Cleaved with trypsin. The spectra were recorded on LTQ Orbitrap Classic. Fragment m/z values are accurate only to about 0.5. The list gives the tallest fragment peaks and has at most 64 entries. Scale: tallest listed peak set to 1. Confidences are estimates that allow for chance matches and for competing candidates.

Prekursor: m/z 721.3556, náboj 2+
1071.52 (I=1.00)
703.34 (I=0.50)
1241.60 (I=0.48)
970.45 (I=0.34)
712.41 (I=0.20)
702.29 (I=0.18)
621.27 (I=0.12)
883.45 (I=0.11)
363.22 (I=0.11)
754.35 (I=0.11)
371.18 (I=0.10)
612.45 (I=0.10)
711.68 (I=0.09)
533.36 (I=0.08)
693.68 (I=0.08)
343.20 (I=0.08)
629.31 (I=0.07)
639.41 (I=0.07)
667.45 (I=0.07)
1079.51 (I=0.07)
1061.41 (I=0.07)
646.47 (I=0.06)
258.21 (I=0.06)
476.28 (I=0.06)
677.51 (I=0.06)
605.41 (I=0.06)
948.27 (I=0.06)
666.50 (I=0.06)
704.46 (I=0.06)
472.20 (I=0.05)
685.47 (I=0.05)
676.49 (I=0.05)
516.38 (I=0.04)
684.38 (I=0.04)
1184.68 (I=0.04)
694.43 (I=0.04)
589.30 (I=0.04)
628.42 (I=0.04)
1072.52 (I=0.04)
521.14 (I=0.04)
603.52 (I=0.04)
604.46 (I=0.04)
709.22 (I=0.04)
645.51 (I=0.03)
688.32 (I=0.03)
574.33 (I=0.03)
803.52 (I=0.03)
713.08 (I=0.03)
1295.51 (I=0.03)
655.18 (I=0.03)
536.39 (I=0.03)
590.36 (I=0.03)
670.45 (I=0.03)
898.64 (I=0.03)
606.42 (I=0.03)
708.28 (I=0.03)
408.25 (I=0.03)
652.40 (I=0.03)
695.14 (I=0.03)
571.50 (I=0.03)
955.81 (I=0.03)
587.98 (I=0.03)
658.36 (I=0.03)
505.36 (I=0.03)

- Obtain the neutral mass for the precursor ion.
  1440.697 Da, obtained as 2 × (m/z − 1.00728).

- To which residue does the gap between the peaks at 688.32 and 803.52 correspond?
  The residue matching the gap of 115.20 is aspartate (D), residue mass 115.03.

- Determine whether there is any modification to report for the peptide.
  No, nothing to report.

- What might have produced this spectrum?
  {"SIGITSEDYITDK": "confident, 99%"}

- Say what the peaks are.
  1071.52 y9 | 1241.60 y11 | 970.45 y8 | 712.41 precursor-H2O(2+) | 621.27 y11(2+) or y5-H2O | 883.45 y7 | 363.22 y3 | 754.35 y6 | 371.18 b4 | 612.45 y11-H2O(2+) | 343.20 a4 | 639.41 y5 | 1079.51 b10 | 258.21 b3 | 476.28 y4 | 472.20 b5 | 1184.68 y10 | 1072.52 y9 13C | 688.32 b7 | 803.52 b8 | 1295.51 b12 | 536.39 y9(2+) | 670.45 b7-H2O

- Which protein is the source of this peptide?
  PhoH family protein (GAN59_22600, A0A6I0S8M5), residues 138 to 150; number of other genes with the same peptide: 1.

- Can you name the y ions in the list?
  y3, y4, y5, y6, y7, y8, y9, y10 and y11.

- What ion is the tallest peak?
  The peak at m/z 1071.52 is y9: the last 9 residues (TSEDYITDK), charge 1+.

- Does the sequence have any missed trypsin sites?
  Count: 0.